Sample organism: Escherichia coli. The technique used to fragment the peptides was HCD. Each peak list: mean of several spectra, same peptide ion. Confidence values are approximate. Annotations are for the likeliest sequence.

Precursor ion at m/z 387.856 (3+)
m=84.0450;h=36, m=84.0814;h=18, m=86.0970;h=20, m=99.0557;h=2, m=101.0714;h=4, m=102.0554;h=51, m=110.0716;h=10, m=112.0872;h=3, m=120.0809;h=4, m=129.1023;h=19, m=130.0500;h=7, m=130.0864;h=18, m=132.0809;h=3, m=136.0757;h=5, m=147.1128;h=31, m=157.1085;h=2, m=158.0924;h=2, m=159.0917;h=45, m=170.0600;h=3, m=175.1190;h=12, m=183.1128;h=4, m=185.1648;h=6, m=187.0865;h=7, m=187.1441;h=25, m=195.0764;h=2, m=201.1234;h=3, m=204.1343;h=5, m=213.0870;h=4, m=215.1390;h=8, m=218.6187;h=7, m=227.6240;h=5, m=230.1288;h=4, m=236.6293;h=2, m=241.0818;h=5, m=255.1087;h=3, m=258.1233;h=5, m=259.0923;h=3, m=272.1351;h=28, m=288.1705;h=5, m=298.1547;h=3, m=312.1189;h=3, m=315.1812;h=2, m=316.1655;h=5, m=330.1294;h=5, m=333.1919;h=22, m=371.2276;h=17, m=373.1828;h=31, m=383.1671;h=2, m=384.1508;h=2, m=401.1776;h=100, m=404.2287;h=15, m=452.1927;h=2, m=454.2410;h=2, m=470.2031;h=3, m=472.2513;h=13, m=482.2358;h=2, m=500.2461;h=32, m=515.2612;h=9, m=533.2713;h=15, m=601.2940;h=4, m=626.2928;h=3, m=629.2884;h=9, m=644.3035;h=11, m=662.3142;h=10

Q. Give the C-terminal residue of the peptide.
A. It is lysine (K).

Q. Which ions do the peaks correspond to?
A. 401.1776 b3, 102.0554 Imm-E, 159.0917 Imm-W, 84.0450 Imm-E-H2O, 500.2461 b4, 373.1828 a3, 147.1128 y1, 272.1351 b2, 333.1919 y2, 129.1023 y1-H2O, 84.0814 Imm-K-NH3, 130.0864 y1-NH3, 533.2713 y4, 404.2287 y3, 472.2513 a4, 644.3035 y5-H2O, 662.3142 y5, 515.2612 y4-H2O, 629.2884 b5, 241.0818 internal-EE-H2O, 258.1233 internal-AW, 316.1655 y2-NH3, 330.1294 internal-EEA, 230.1288 internal-AW-CO, 601.2940 a5, 259.0923 internal-EE, 112.0872 Imm-R-NH3, 312.1189 internal-EEA-H2O, 255.1087 b2-NH3, 482.2358 b4-H2O, 384.1508 b3-NH3, 315.1812 y2-H2O, 383.1671 b3-H2O

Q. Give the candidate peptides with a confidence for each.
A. RDEVEEAWK
Estimated probability: 0.99

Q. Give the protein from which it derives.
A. Glucose-6-phosphate 1-dehydrogenase (zwf, P0AC53), residues 439 to 447.

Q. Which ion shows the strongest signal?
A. mz=401.1776; ion=b3; description=the first 3 residues (RDE), charge 1+